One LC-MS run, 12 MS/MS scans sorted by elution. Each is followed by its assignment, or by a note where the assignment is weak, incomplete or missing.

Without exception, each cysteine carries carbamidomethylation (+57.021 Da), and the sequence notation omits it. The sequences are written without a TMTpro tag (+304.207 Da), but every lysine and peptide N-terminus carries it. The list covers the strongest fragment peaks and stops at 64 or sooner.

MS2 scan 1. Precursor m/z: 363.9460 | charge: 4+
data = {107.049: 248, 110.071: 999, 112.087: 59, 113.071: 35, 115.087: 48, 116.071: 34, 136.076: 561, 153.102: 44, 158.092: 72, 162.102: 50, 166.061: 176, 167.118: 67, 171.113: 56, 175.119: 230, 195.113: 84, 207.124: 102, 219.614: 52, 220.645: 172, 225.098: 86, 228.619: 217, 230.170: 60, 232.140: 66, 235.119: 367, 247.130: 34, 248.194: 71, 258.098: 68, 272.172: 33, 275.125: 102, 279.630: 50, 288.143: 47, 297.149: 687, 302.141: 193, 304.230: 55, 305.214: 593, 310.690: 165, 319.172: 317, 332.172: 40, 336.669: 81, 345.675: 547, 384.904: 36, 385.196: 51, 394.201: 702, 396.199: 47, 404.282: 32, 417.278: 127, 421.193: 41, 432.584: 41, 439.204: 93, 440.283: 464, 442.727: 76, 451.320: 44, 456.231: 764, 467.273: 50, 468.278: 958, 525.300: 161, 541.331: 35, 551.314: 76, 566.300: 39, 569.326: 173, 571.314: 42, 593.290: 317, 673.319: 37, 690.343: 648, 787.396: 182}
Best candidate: YTPPPHHSGR (prob. 99%)
Mods: only the fixed ones; Share of listed intensity explained: 82%; Protein's organism: Mus musculus
Peak annotations: 175.119: y1, 232.140: y2, 319.172: y3, 456.231: y4, 228.619: y4 2+, 593.290: y5, 297.149: y5 2+, 690.343: y6, 345.675: y6 2+, 787.396: y7, 394.201: y7 2+, 442.727: y8 2+, 247.130: y9 4+, 468.278: b1, 569.326: b2, 158.092: y1-NH3, 439.204: y4-NH3, 219.614: y4-H2O 2+, 288.143: y5-H2O 2+, 673.319: y6-NH3, 336.669: y6-H2O 2+, 385.196: y7-H2O 2+, 551.314: b2-H2O, 440.283: a1, 541.331: a2, 167.118: int. PP-CO, 195.113: int. PP, 207.124: int. PH-CO, 225.098: int. HS, 235.119: int. PH, 275.125: int. HH, 332.172: int. PPH, 110.071: imm H, 112.087: imm R-NH3, 136.076: imm Y, 305.214: cleaved tag

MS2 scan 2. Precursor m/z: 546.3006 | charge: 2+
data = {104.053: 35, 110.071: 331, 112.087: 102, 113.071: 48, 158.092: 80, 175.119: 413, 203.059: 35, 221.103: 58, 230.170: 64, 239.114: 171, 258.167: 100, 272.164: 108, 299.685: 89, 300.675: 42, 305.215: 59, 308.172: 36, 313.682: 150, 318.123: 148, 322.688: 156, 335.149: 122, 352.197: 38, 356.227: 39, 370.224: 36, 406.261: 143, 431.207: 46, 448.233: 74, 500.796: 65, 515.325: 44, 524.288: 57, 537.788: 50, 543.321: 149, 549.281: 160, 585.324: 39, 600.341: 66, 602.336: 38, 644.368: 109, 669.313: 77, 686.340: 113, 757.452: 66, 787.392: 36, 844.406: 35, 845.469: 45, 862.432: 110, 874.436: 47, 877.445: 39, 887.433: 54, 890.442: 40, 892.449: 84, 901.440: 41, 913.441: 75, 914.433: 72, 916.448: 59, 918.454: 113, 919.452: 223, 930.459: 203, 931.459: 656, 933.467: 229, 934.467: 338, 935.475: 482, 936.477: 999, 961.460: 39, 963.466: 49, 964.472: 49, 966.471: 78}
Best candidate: unidentified

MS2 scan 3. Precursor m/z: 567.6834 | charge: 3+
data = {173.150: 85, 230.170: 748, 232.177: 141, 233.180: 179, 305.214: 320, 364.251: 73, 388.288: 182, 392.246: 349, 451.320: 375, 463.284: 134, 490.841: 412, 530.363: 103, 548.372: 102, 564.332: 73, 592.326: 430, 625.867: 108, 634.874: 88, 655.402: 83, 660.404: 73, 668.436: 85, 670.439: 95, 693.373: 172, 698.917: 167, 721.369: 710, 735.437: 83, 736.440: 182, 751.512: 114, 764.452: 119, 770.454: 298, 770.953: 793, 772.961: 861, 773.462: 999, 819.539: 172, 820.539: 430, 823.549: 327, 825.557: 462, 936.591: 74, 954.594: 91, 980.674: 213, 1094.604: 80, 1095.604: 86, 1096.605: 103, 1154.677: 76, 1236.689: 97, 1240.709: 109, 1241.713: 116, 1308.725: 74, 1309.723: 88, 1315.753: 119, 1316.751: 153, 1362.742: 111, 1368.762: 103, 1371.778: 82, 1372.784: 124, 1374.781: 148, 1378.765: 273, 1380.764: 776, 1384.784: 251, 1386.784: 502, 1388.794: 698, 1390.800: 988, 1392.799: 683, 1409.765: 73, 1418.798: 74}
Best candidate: SAEEPKK (prob. 90%)
Mods: only the fixed ones; Share of listed intensity explained: 21%; Protein's organism: Mus musculus
Peak annotations: 451.320: y1, 980.674: y3, 490.841: y3 2+, 655.402: y6 2+, 392.246: b1, 463.284: b2, 592.326: b3, 721.369: b4, 625.867: b6 2+, 364.251: a1, 564.332: a3, 693.373: a4, 305.214: cleaved tag

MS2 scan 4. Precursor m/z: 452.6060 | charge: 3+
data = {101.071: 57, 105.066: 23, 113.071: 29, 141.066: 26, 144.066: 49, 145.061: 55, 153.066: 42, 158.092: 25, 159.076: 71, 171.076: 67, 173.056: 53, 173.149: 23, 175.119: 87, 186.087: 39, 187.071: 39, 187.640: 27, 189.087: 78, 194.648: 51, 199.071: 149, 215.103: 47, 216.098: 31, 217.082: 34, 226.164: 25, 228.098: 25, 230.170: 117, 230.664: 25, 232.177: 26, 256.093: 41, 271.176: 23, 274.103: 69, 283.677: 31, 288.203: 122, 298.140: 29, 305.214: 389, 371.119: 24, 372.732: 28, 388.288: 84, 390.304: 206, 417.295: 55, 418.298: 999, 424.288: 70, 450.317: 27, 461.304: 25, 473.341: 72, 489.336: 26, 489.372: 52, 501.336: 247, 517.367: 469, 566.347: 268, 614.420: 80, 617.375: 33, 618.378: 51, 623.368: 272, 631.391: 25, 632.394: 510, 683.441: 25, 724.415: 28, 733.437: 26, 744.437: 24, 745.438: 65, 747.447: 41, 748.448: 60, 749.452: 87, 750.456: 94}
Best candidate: LVDTGDK (prob. 98%)
Mods: only the fixed ones; Share of listed intensity explained: 64%; Protein's organism: Mus musculus
Peak annotations: 226.164: y1 2+, 566.347: y2, 283.677: y2 2+, 623.368: y3, 724.415: y4, 418.298: b1, 517.367: b2, 632.394: b3, 733.437: b4, 390.304: a1, 489.372: a2, 141.066: int. TG-H2O, 145.061: int. GD-CO, 159.076: int. TG, 173.056: int. GD, 189.087: int. DT-CO, 199.071: int. DT-H2O, 215.103: int. VD, 217.082: int. DT, 256.093: int. DTG-H2O, 274.103: int. DTG, 305.214: cleaved tag

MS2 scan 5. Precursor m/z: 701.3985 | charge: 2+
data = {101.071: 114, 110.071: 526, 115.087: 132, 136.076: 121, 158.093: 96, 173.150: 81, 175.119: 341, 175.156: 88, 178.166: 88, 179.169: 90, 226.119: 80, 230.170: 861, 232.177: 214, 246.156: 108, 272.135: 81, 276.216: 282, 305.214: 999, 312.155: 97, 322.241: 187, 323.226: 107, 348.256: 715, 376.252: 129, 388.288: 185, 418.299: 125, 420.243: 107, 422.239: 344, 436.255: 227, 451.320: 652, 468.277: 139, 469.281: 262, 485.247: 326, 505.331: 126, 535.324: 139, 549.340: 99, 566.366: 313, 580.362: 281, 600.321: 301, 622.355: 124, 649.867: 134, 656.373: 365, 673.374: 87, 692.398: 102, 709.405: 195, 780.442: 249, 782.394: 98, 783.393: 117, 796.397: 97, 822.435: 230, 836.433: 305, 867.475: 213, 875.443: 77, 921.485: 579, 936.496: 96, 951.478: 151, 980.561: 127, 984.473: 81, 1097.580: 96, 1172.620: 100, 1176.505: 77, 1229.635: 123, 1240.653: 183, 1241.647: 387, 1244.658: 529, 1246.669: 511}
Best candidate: not identified

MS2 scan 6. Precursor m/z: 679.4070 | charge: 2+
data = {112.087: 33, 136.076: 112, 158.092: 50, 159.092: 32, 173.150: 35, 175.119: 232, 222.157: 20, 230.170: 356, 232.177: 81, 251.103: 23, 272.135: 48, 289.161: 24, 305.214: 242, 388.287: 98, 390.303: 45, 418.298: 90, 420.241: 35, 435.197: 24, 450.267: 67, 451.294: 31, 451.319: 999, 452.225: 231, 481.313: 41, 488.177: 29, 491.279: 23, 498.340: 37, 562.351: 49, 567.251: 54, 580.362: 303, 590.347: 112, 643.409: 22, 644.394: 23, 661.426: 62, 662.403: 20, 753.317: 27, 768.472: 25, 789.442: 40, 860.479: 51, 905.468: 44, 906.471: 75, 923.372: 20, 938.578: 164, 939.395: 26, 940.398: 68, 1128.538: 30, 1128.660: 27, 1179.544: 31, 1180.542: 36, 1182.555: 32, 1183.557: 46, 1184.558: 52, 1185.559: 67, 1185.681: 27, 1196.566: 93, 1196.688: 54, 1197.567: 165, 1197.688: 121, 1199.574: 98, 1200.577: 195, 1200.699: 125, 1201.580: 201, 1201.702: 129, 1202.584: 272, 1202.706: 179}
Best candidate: DAVAQAPLLR (prob. 90%)
Mods: only the fixed ones; Share of listed intensity explained: 18%; Protein's organism: Mus musculus
Peak annotations: 175.119: y1, 498.340: y4, 768.472: y7, 938.578: y9, 420.241: b1, 491.279: b2, 590.347: b3, 789.442: b5, 860.479: b6, 158.092: y1-NH3, 481.313: y4-NH3, 562.351: a3, 112.087: imm R-NH3, 305.214: cleaved tag

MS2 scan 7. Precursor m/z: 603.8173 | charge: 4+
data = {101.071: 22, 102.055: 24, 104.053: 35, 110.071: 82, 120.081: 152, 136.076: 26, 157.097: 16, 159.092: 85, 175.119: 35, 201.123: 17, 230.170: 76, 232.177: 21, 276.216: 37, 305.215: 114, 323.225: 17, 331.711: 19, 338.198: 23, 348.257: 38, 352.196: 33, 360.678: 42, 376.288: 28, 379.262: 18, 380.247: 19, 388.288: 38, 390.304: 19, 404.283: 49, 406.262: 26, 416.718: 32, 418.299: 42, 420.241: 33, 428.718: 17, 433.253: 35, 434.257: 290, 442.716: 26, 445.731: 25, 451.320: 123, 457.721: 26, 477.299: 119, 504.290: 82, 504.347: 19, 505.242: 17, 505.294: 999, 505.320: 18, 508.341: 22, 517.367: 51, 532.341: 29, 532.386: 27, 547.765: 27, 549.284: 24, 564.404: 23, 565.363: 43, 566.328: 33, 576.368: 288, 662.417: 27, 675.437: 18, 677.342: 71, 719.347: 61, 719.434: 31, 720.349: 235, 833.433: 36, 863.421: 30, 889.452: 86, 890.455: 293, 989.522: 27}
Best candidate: EDQWMGVTVQSQGPGGK (prob. 99%)
Mods: only the fixed ones; Share of listed intensity explained: 22%; Protein's organism: Mus musculus
Peak annotations: 451.320: y1, 508.341: y2, 565.363: y3, 662.417: y4, 331.711: y4 2+, 719.434: y5, 434.257: b1, 549.284: b2, 677.342: b3, 863.421: b4, 406.262: a1, 101.071: imm Q, 102.055: imm E, 104.053: imm M, 159.092: imm W, 305.215: cleaved tag

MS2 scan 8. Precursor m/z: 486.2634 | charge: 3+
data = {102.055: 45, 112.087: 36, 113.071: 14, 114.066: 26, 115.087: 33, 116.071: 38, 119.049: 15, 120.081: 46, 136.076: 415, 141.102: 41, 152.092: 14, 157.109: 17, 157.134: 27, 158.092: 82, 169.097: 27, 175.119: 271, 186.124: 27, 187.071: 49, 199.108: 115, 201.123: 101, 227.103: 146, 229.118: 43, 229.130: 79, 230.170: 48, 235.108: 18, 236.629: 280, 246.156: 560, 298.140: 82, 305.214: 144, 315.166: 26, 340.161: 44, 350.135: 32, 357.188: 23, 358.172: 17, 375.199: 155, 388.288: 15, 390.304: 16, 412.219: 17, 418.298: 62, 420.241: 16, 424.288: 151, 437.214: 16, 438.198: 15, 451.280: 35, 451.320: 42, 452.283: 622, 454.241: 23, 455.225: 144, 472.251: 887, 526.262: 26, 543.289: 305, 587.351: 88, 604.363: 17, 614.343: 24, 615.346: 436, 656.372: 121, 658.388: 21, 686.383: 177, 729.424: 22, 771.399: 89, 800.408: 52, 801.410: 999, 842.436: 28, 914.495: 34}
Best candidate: FYADLAPEAR (prob. 99%)
Mods: only the fixed ones; Share of listed intensity explained: 91%; Protein's organism: Mus musculus
Peak annotations: 175.119: y1, 246.156: y2, 375.199: y3, 472.251: y4, 236.629: y4 2+, 543.289: y5, 656.372: y6, 771.399: y7, 842.436: y8, 452.283: b1, 615.346: b2, 686.383: b3, 801.410: b4, 914.495: b5, 157.109: y1-H2O, 158.092: y1-NH3, 229.130: y2-NH3, 357.188: y3-H2O, 358.172: y3-NH3, 454.241: y4-H2O, 455.225: y4-NH3, 526.262: y5-NH3, 424.288: a1, 587.351: a2, 658.388: a3, 141.102: int. AP-CO, 169.097: int. AP, 187.071: int. AD, 199.108: int. PE-CO, 201.123: int. DL-CO, 227.103: int. PE, 229.118: int. DL, 235.108: int. YA, 298.140: int. APE, 350.135: int. YAD, 102.055: imm E, 112.087: imm R-NH3, 120.081: imm F, 136.076: imm Y, 305.214: cleaved tag

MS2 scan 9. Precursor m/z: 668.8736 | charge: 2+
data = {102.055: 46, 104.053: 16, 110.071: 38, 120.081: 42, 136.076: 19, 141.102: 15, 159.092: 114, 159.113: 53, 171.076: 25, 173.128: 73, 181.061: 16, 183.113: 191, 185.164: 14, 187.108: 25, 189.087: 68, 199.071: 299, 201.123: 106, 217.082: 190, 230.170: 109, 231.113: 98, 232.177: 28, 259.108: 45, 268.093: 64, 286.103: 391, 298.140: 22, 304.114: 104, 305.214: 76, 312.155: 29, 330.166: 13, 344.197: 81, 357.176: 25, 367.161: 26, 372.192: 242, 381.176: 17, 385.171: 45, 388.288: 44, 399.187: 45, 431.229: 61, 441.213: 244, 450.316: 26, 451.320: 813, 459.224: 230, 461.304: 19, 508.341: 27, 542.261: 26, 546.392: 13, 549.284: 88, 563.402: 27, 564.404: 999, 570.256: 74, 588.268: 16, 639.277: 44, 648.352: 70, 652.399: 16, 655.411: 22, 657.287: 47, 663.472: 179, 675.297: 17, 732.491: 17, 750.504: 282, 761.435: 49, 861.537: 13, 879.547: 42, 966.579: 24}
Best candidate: no confident match

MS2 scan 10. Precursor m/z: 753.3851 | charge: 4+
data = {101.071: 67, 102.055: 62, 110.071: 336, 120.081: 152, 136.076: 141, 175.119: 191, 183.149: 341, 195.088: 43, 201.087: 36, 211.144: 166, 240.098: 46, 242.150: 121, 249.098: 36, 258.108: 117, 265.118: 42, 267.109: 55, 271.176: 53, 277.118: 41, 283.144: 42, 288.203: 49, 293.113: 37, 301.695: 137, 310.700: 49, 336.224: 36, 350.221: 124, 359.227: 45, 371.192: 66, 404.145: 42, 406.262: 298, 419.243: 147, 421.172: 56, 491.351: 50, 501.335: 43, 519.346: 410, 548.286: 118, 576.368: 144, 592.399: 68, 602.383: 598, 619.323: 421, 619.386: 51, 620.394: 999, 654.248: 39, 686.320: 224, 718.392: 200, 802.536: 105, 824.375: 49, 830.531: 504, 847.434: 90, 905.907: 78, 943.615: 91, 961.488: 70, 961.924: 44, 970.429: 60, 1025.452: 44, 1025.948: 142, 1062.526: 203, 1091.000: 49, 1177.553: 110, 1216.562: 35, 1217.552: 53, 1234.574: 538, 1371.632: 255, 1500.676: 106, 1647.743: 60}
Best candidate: TLTPIIQEYFEHGDTNEVAEMLR (prob. 99%)
Mods: only the fixed ones; Share of listed intensity explained: 92%; Protein's organism: Mus musculus
Peak annotations: 175.119: y1, 288.203: y2, 419.243: y3, 548.286: y4, 619.323: y5, 718.392: y6, 847.434: y7, 1062.526: y9, 1177.553: y10, 1234.574: y11, 1371.632: y12, 686.320: y12 2+, 1500.676: y13, 1647.743: y14, 824.375: y14 2+, 905.907: y15 2+, 970.429: y16 2+, 1091.000: y18 2+, 406.262: b1, 519.346: b2, 620.394: b3, 830.531: b5, 943.615: b6, 271.176: y2-NH3, 1216.562: y11-H2O, 1217.552: y11-NH3, 961.924: y16-NH3 2+, 1025.452: y17-H2O 2+, 1025.948: y17-NH3 2+, 501.335: b2-H2O, 602.383: b3-H2O, 491.351: a2, 592.399: a3, 802.536: a5, 183.149: int. PI-CO, 195.088: int. HG, 201.087: int. AE, 211.144: int. PI, 240.098: int. QE-H2O, 242.150: int. IQ, 249.098: int. EH-H2O, 258.108: int. QE, 265.118: int. EY-CO, 267.109: int. EH, 277.118: int. FE, 293.113: int. EY, 371.192: int. IQE, 421.172: int. QEY, 101.071: imm Q, 102.055: imm E, 110.071: imm H, 120.081: imm F, 136.076: imm Y

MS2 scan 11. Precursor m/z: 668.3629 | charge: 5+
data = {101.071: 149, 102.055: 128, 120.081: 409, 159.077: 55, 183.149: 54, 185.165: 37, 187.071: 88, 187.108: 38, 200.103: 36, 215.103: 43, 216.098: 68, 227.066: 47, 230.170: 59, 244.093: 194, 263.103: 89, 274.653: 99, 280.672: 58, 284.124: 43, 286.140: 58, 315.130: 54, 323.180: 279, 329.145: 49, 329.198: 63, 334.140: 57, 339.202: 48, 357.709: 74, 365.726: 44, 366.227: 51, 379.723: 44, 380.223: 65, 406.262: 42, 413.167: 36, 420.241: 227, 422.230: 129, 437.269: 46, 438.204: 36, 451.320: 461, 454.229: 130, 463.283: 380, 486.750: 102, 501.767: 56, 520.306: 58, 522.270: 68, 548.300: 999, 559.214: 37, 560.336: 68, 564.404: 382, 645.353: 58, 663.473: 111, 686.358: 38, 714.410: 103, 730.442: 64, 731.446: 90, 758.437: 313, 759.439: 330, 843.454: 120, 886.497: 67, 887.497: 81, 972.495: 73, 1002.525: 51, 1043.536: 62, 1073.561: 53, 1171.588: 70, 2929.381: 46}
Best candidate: TGPPGEEAQVTSQFIADVVDNSQVIK (prob. 90%)
Mods: only the fixed ones; Share of listed intensity explained: 36%; Protein's organism: Mus musculus
Peak annotations: 451.320: y1, 564.404: y2, 663.473: y3, 406.262: b1, 463.283: b2, 560.336: b3, 714.410: b5, 843.454: b6, 972.495: b7, 1043.536: b8, 1171.588: b9, 284.124: int. PGE, 286.140: int. ADV, 329.145: int. EAQ, 413.167: int. PGEE, 101.071: imm Q, 102.055: imm E, 120.081: imm F

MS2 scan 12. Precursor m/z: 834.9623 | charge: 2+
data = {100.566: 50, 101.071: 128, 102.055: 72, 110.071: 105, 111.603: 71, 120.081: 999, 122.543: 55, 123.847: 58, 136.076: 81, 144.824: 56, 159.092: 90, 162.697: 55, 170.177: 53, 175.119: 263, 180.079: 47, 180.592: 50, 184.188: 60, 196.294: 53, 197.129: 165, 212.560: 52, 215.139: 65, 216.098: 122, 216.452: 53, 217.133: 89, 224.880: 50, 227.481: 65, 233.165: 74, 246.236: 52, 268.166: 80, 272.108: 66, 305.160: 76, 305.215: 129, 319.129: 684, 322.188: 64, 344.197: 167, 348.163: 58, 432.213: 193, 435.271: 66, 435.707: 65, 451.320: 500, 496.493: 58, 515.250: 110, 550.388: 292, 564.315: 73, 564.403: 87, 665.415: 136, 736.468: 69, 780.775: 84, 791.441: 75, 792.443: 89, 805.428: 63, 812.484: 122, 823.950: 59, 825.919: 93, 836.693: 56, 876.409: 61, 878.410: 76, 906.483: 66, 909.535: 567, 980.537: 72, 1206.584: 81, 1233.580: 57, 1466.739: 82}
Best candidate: no reliable match

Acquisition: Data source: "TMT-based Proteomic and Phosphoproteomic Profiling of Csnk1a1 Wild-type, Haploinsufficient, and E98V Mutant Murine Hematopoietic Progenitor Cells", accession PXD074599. The sample was taken from Mus musculus. The proteins had been digested by trypsin. Instrument = Orbitrap Exploris 480; fragmentation = HCD.